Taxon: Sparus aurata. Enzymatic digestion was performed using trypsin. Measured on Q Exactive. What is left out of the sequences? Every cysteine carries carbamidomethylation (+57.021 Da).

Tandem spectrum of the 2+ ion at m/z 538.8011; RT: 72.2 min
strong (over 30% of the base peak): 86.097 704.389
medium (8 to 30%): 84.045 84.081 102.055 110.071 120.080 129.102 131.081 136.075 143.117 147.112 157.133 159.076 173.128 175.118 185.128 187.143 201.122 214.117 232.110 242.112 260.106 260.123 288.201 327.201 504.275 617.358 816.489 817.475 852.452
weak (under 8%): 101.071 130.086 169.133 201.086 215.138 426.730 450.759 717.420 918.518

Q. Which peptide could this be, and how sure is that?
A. TGTLSLSELR
P(correct): 0.99

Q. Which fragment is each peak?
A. immonium E-H2O 84.05, immonium L/I 86.10, immonium E 102.06, a2 131.08, b2 159.08, int. LS-CO 173.13, y1 175.12, int. TL-CO 187.14, int. LS 201.12, int. TL 215.14, b3-H2O 242.11, b3 260.12, y2 288.20, y8-H2O²⁺ 450.76, y4 504.28, y5 617.36, y6 704.39, y7 817.48, y8 918.52

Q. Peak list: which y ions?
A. y1, y2, y4, y5, y6, y7 and y8.

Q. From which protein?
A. Calpain-1 catalytic subunit-like (LOC115565931, A0A671WT99), residues 614 to 623 (other genes whose proteins hold it: 1).

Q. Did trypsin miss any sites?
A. Count: 0.

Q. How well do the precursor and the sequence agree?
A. Error in ppm: +0.3 (calculated m/z 538.8009).